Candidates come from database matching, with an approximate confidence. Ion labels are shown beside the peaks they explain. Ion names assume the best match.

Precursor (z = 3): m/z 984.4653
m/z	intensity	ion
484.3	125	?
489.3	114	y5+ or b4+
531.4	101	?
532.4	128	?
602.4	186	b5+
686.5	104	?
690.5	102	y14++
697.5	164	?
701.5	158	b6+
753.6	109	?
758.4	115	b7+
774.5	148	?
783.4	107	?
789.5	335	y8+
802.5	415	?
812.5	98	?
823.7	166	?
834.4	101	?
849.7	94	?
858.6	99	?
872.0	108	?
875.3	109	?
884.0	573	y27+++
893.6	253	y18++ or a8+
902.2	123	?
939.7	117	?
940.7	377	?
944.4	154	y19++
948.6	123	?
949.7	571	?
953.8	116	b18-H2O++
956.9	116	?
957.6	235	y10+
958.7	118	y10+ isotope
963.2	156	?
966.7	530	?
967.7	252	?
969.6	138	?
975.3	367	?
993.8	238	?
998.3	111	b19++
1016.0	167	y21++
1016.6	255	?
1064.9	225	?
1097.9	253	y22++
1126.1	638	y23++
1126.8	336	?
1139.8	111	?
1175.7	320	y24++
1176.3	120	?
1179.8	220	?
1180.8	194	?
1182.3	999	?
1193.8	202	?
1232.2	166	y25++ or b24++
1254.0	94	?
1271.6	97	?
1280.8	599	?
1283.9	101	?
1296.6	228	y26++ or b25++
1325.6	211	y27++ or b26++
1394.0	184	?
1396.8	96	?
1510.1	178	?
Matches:
- [+26.0157]-IYGEIVGYGSTGDAYHITAPAQDGEGGAR, probability 35%
- anything else, probability 65%
Neutral mass: 2950.374 Da

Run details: Taxon: Bacillus subtilis subsp. subtilis str. 168. Recorded for this sample: strain: 168 trp+; material: cells; extract: trypsin digest; method: LTQ Orbitrap Elite, CID. Digestion was done with trypsin. Fragmentation by CID. Fragment m/z values are accurate only to about 0.5.